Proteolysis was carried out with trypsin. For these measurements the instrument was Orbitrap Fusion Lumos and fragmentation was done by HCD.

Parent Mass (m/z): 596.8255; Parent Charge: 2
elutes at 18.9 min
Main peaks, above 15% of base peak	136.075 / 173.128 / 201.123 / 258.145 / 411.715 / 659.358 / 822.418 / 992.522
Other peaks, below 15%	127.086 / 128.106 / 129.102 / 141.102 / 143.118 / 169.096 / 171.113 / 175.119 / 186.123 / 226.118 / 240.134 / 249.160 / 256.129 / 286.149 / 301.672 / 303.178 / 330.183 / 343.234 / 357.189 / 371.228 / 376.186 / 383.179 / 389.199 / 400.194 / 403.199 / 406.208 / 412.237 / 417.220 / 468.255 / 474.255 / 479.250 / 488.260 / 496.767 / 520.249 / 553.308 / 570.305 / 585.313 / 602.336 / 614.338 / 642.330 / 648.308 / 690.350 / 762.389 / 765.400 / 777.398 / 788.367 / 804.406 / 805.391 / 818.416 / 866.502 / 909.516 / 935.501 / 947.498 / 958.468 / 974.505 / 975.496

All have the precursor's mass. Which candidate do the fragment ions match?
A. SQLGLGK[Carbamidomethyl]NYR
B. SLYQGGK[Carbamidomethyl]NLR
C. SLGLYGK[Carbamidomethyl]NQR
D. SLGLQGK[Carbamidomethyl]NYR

Option C. Matching the b and y ions to the spectrum gives 2 for A, 5 for B, 16 for C and 11 for D.

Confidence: probable
Explained peaks:
  136.075 immonium Y
  143.118 internal LG-CO
  171.113 internal LG
  173.128 a2
  175.119 y1
  201.123 b2
  240.134 b3-H2O
  258.145 b3
  286.149 y2-NH3
  303.178 y2
  330.183 y5^2
  343.234 a4
  357.189 internal GK[Carbamidomethyl]N
  371.228 b4
  400.194 y3-NH3
  403.199 y6-NH3^2
  406.208 internal YGK[Carbamidomethyl]
  411.715 y6^2
  417.220 y3
  468.255 y7^2
  496.767 y8^2
  520.249 internal YGK[Carbamidomethyl]N
  553.308 y9^2
  585.313 y4-NH3
  602.336 y4
  642.330 y5-NH3
  659.358 y5
  805.391 y6-NH3
  822.418 y6
  935.501 y7
  975.496 y8-NH3
  992.522 y8